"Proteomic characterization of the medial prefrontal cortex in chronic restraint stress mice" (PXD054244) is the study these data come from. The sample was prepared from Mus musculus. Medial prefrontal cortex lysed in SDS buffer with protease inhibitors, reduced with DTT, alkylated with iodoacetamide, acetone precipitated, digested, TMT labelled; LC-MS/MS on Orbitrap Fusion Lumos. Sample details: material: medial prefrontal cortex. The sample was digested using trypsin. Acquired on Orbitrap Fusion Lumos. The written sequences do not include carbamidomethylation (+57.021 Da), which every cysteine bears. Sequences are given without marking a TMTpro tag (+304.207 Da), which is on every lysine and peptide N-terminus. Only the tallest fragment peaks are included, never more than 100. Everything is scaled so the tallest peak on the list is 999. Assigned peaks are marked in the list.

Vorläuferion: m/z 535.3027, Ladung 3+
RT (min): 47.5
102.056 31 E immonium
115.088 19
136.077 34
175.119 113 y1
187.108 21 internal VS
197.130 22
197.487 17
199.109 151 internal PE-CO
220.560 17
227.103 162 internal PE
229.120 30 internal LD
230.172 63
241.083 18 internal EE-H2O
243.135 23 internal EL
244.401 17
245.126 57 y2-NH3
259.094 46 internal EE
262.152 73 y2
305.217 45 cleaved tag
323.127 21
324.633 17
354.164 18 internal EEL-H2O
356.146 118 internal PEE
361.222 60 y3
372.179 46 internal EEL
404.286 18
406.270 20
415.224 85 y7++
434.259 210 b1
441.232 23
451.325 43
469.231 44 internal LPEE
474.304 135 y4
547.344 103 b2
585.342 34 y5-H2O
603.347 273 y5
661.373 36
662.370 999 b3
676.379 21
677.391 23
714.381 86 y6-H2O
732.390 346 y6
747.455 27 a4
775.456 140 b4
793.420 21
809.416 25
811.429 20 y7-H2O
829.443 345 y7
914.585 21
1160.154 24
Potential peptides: {"ELDLPEELVSR": "secure"}
Monoisotopic mass: 1602.8789 Da
Matched intensity: 89%
Protein's organism: Mus musculus